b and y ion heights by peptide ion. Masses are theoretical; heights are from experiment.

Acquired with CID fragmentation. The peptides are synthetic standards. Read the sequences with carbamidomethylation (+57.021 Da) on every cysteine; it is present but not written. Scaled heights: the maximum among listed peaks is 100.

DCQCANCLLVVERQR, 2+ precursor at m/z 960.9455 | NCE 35
903.432:100% <y14^2>, 459.279:3% <y3>, 679.372:2% <y11^2>, 823.417:2% <y13^2>, 899.542:2% <y7>, 1746.772:2% <b14>, 588.321:1% <y4>, 635.191:1% <b5>
687.390:1% <y5>, 759.387:1% <y12^2>, 909.265:1% <b7>, 1234.501:1% <b10>

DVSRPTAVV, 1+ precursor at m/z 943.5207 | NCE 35
828.494:100% <y8>, 458.236:17% <b4>, 826.442:16% <b8>, 729.425:13% <y7>, 486.292:6% <y5>, 727.373:6% <b7>, 642.393:2% <y6>, 656.336:2% <b6>

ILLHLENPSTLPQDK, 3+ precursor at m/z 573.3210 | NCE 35
487.251:100% <y4>, 564.780:59% <y10^2>, 701.383:55% <y6>, 443.237:52% <y8^2>, 509.290:48% <b9^2>, 833.488:31% <b7>, 500.259:24% <y9^2>, 559.814:21% <b10^2>
600.335:21% <y5>, 465.774:14% <b8^2>, 616.356:10% <b11^2>, 728.912:10% <b13^2>, 746.394:10% <y13^2>, 227.175:7% <b2>, 417.248:7% <b7^2>, 477.318:7% <b4>
719.445:7% <b6>, 788.415:7% <y7>, 244.129:3% <y4^2>, 786.425:3% <b14^2>, 802.936:3% <y14^2>

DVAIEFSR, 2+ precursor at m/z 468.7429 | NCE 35
722.383:100% <y6>, 538.262:63% <y4>, 215.103:39% <b2>, 651.346:36% <y5>, 399.224:34% <b4>, 286.140:27% <b3>, 409.219:17% <y3>, 528.266:12% <b5>
361.695:9% <y6^2>, 262.151:6% <y2>, 675.335:5% <b6>, 411.229:3% <y7^2>, 762.367:3% <b7>, 175.119:2% <y1>, 326.177:1% <y5^2>

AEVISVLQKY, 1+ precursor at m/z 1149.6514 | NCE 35
968.578:100% <b9>, 551.319:81% <y4>, 737.419:71% <y6>, 599.340:69% <b6>, 840.483:67% <b8>, 712.424:60% <b7>, 949.572:44% <y8>, 850.503:27% <y7>
650.387:25% <y5>, 413.239:21% <b4>, 500.271:15% <b5>, 438.235:12% <y3>

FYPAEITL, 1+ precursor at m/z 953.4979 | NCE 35
721.356:100% <b6>, 643.366:97% <y6>, 822.403:52% <b7>, 608.271:13% <b5>, 479.229:2% <b4>, 475.276:1% <y4>

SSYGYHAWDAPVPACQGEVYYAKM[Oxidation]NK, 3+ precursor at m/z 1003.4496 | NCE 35
837.884:100% <y14^2>, 1334.580:67% <b12>, 971.464:61% <y17^2>, 1067.422:30% <b9>, 1122.017:27% <y19^2>, 1138.459:26% <b10>, 1157.535:24% <y20^2>, 1336.107:21% <y23^2>
935.945:20% <y16^2>, 1226.065:18% <y21^2>, 933.450:17% <y7>, 766.315:16% <b7>, 1028.977:13% <y18^2>, 1674.761:12% <y14>, 952.395:11% <b8>, 770.387:10% <y6>
1218.582:10% <y10>, 695.278:8% <b6>, 1032.518:8% <y8>, 1119.981:6% <b20^2>, 607.323:5% <y5>, 609.795:5% <y10^2>, 667.794:5% <b12^2>, 753.839:5% <y12^2>
1201.513:5% <b21^2>, 1502.670:5% <b14>, 618.259:4% <b11^2>, 924.394:4% <b17^2>, 1038.449:4% <b19^2>, 1346.641:4% <y11>, 1431.633:4% <b13>, 408.191:3% <y3>
536.286:3% <y4>, 887.419:3% <y15^2>, 988.915:3% <b18^2>, 1161.561:3% <y9>, 1237.031:3% <b22^2>, 1307.596:3% <y22^2>, 1506.672:3% <y12>, 569.733:2% <b10^2>
581.284:2% <y9^2>, 716.320:2% <b13^2>, 789.358:2% <y13^2>, 895.883:2% <b16^2>, 1235.512:2% <b11>, 1301.079:2% <b23^2>, 558.219:1% <b5>, 673.824:1% <y11^2>
831.854:1% <b15^2>, 1577.709:1% <y13>, 1662.701:1% <b15>